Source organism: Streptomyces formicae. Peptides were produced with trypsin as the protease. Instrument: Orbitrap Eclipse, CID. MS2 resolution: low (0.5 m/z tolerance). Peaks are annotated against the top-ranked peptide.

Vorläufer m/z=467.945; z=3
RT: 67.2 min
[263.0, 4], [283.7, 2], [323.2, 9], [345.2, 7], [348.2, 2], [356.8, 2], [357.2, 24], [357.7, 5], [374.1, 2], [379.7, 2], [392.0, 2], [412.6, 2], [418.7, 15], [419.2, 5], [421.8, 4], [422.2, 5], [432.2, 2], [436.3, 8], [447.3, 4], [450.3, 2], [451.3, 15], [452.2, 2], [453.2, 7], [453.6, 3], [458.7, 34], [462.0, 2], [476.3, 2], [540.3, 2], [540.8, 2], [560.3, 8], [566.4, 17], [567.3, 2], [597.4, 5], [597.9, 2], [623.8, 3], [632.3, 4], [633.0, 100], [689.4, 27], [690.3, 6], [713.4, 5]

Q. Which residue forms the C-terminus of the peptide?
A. Lysine, i.e. K.

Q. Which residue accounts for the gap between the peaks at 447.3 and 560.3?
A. The gap comes to 113.0. The residue that fits is leucine or isoleucine (L/I), residue mass 113.1.

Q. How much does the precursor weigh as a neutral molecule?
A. The calculation (m/z − 1.00728) × 3 returns 1400.813 Da.

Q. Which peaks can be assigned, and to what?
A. 451.3 [y(1)] | 566.4 [y(2)] | 713.4 [y(3)] | 357.2 [y(3)²⁺] | 421.8 [y(4)²⁺] | 447.3 [b(2)] | 560.3 [b(3)] | 689.4 [b(4)] | 345.2 [b(4)²⁺] | 418.7 [b(5)²⁺] | 476.3 [b(6)²⁺] | 348.2 [a(1)] | 452.2 [y(1) iso1] | 567.3 [y(2) iso1] | 690.3 [b(4) iso1]

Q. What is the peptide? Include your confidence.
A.
1. (+304.21)-AAIEFDK(+304.21) [almost certain, 99%]

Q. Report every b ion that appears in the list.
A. b2, b3, b4, b5 and b6.

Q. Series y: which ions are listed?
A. y1, y2, y3 and y4.